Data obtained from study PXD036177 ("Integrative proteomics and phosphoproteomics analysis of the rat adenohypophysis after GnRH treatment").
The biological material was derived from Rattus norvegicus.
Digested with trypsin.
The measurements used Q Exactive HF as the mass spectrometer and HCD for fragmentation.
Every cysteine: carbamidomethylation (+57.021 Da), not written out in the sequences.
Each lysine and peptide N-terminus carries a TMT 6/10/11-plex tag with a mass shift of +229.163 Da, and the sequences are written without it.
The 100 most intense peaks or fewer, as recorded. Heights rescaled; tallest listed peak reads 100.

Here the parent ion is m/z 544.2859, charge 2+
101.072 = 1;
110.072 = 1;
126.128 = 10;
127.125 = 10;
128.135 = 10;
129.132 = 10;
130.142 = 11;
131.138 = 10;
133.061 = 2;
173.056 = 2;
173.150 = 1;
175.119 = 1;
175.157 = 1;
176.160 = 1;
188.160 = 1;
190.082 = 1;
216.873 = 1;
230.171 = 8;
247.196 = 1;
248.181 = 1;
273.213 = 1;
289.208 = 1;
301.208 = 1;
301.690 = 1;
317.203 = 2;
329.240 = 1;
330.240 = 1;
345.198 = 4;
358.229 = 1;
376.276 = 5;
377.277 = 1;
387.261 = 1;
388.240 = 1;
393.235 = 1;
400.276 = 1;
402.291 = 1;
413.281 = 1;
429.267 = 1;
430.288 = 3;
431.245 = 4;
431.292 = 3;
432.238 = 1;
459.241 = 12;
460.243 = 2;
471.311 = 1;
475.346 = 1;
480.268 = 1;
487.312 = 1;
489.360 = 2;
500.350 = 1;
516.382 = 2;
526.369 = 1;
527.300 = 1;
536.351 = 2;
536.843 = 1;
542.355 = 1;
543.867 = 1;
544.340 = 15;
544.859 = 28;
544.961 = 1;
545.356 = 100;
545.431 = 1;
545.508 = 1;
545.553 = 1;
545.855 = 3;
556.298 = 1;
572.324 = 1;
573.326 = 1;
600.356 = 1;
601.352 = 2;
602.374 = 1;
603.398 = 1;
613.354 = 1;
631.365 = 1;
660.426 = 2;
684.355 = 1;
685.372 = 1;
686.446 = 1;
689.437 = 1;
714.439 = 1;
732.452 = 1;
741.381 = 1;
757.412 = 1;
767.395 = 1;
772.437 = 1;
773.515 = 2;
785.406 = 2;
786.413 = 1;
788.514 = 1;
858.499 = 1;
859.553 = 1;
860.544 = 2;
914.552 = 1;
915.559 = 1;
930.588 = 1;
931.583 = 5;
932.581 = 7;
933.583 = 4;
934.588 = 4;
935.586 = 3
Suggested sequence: YYQTIGN
Certainty: likely
Competing matches: none found
Peaks accounted for: 101.07: Imm-Q, 126.13: reporter ion, 127.13: reporter ion, 128.14: reporter ion, 129.13: reporter ion, 130.14: reporter ion, 131.14: reporter ion, 133.06: y1+, 173.06: y2-NH3+, 190.08: y2+, 230.17: tag ion, 393.24: b1+, 556.30: b2+, 684.36: b3+, 757.41: a4+, 767.40: b4-H2O+, 785.41: b4+, 786.41: b4+ 13C